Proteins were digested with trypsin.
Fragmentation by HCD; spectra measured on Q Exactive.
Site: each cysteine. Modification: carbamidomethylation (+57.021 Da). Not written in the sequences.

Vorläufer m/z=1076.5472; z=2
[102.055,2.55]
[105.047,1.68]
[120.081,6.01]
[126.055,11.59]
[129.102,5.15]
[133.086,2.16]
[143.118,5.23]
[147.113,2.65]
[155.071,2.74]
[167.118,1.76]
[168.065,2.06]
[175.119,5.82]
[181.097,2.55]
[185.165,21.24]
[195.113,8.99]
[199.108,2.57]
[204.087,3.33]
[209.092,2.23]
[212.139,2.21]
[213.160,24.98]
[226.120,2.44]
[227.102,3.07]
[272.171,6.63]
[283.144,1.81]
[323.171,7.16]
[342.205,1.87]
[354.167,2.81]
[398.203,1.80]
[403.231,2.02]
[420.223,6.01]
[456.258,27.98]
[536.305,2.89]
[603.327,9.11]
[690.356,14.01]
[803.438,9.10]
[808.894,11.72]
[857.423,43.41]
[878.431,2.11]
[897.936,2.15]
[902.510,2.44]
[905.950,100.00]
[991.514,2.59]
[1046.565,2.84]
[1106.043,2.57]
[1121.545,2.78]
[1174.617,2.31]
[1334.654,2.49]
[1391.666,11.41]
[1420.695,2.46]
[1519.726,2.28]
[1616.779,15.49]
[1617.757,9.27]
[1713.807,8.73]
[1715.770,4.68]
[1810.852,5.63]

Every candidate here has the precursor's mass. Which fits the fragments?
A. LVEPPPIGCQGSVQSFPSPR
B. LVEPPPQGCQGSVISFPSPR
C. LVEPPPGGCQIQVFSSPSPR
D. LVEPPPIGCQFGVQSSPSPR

B. The counts of b and y ions that match are 15 for A, 20 for B, 12 for C and 12 for D.

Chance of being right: 0.99
What each peak is: imm. E (102.06); imm. F (120.08); internal-PP-CO (167.12); y1 (175.12); a2 (185.17); internal-PP (195.11); internal-EP-CO (199.11); internal-EP-H2O (209.09); b2 (213.16); internal-PQ (226.12); internal-EP (227.10); y2 (272.17); internal-PPQ (323.17); b3 (342.21); internal-PPPQ (420.22); y4 (456.26); b5 (536.31); y5 (603.33); y6 (690.36); y7 (803.44); y15++ (808.89); y16++ (857.42); y8 (902.51); y17++ (905.95); y10 (1046.57); y11 (1174.62); y12 (1334.65); y13 (1391.67); y14 (1519.73); y15 (1616.78); y16 (1713.81)